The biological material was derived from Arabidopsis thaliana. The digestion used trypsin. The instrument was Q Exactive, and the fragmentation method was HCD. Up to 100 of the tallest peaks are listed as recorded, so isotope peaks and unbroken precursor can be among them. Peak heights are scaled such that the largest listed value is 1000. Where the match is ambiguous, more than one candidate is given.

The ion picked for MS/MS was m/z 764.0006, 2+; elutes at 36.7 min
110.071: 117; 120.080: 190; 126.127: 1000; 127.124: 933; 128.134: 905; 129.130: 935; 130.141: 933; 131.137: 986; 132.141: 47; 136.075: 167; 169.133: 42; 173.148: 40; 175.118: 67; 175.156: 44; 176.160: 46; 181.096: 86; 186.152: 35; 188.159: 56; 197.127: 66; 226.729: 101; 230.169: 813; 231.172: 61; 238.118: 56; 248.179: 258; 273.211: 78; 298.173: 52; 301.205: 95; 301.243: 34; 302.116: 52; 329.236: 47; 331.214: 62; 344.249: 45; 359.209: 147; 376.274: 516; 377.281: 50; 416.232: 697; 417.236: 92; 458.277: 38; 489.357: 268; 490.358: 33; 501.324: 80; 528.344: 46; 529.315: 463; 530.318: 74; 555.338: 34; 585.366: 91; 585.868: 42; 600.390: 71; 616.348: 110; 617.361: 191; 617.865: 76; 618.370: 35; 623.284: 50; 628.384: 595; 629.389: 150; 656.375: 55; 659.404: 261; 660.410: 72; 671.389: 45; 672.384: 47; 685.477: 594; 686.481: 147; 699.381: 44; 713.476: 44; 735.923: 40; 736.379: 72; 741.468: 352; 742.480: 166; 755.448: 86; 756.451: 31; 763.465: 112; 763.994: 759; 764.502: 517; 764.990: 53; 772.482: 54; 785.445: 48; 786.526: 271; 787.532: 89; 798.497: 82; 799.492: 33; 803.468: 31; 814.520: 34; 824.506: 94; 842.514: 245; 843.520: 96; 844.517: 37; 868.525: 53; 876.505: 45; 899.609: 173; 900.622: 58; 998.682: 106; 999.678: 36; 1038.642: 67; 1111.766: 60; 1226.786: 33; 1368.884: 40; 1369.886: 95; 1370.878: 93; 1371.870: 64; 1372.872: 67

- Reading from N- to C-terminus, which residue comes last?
  Lysine, symbol K.

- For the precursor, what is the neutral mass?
  Applying (m/z − 1.00728) × 2 yields 1525.987 Da.

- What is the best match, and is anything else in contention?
  1. [TMT6plex]-ADIVITPVIK[TMT6plex], 0.90

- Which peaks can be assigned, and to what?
  126.127 is reporter; 127.124 is reporter; 128.134 is reporter; 129.130 is reporter; 130.141 is reporter; 131.137 is reporter; 132.141 is reporter 13C; 169.133 is internal-PV-CO; 197.127 is internal-PV; 230.169 is whole tag; 231.172 is whole tag 13C; 273.211 is a1; 298.173 is internal-TPV; 301.205 is b1; 376.274 is y1; 377.281 is y1 13C; 416.232 is b2; 417.236 is b2 13C; 489.357 is y2; 490.358 is y2 13C; 501.324 is a3; 529.315 is b3; 530.318 is b3 13C; 600.390 is a4; 628.384 is b4; 629.389 is b4 13C; 685.477 is y4; 686.481 is y4 13C; 713.476 is a5; 741.468 is b5; 742.480 is b5 13C; 763.994 is p 2+; 764.502 is p 2+ 13C; 786.526 is y5; 787.532 is y5 13C; 814.520 is a6; 824.506 is b6-H2O; 842.514 is b6; 843.520 is b6 13C; 844.517 is b6 13C2; 899.609 is y6; 900.622 is y6 13C; 998.682 is y7; 999.678 is y7 13C; 1038.642 is b8; 1111.766 is y8; 1226.786 is y9

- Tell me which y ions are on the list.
  y1, y2, y4, y5, y6, y7, y8 and y9.

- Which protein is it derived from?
  Metallo-hydrolase/oxidoreductase superfamily protein (T3M22.5, Q9C535), residues 256 to 265.

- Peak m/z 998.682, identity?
  That peak, m/z 998.682, is y7: the last 7 residues (VITPVIK), charge 1+.

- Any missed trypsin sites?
  The peptide contains none.